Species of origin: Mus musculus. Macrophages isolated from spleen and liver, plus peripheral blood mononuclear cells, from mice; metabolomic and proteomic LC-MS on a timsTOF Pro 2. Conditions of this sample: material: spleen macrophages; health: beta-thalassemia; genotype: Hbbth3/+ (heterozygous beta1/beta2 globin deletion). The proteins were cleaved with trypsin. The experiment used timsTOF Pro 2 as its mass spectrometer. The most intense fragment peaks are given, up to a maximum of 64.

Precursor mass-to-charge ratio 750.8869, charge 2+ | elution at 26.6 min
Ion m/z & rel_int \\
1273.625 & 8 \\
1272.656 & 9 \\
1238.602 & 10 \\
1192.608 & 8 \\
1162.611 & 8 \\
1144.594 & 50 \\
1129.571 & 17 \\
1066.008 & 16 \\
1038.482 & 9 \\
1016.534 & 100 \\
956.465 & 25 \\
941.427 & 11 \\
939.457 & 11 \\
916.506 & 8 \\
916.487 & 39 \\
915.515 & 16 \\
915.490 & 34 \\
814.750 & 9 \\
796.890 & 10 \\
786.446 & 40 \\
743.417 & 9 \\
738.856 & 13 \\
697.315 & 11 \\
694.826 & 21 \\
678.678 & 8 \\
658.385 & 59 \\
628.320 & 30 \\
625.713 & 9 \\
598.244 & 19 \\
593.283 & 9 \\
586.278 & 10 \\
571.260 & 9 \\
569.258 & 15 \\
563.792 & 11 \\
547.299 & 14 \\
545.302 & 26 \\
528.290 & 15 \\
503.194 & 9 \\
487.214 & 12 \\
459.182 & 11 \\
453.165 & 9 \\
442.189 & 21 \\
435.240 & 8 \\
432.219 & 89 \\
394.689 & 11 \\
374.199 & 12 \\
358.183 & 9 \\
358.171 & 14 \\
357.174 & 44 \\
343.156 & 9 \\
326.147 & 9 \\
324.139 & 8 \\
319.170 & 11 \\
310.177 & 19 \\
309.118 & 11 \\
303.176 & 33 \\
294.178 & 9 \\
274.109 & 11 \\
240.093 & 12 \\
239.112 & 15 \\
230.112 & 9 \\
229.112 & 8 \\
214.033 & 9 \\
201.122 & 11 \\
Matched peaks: y2 +QR at 303.176 | y3 +E at 432.219 | y4 +I at 545.302 | y5 +L at 658.385 | y6 +Q at 786.446 | y7 +E at 915.490 | y8 +T at 1016.534 | y9 +Q at 1144.594 | y10 +Q at 1272.656 | b3 +DIQ at 357.174 | b5 +QT at 586.278 | b8 +EQL at 956.465 | y9-18^2+ at 563.792 | y10-17^2+ at 628.320 | b5-17 at 569.258 | b6-18 at 697.315 | a2 at 201.122 | int QT at 230.112 | int QQT at 358.171 | int QQTE at 487.214 | y7 isotope at 916.487
Best hit: DIQQTEQLIEQR
How sure: very high, 99%
PTMs: none; Molecular formula: C62H105N19O24; Calculated mass: 1499.7580 Da; Matched intensity: 58%; Bond coverage: 9 of 11; Organism: Mus musculus